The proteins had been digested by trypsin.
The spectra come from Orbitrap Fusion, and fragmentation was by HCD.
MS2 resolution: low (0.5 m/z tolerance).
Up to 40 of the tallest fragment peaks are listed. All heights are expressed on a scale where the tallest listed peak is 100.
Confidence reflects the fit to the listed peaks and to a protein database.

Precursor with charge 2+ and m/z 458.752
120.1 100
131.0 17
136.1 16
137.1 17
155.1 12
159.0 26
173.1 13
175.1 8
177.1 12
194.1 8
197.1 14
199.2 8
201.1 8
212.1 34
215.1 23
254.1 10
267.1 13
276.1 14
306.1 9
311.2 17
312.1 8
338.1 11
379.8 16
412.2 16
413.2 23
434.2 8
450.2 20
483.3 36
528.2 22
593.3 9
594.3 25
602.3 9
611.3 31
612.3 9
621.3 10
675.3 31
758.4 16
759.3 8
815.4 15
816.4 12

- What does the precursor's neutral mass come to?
  915.489 Da, obtained as 2 × (m/z − 1.00728).

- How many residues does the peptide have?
  Its length is 9 residues.

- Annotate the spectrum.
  {"y1 +K[Label:13C(6)15N(2)]": 155.1, "y2 +G": 212.1, "y3 +V": 311.2, "y4 +T": 412.2, "y5 +A": 483.3, "y6 +Q": 611.3, "y7 +F": 758.4, "y7++": 379.8, "y8 +G": 815.4, "b2 +TG": 159.0, "b3 +F": 306.1, "b4 +Q": 434.2, "y1-H2O": 137.1, "y2-H2O": 194.1, "y6-H2O": 593.3, "y6-NH3": 594.3, "a2": 131.0, "F immonium": 120.1, "y6 iso1": 612.3, "y7 iso1": 759.3}

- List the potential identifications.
  TGFQATVGK[Label:13C(6)15N(2)]
Assignment confidence: 0.99

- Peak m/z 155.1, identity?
  The annotation at m/z 155.1 is y1, which stands for the last residue (K), charge 1+.

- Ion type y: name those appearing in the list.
  y1, y2, y3, y4, y5, y6, y7 and y8.

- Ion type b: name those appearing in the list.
  b2, b3 and b4.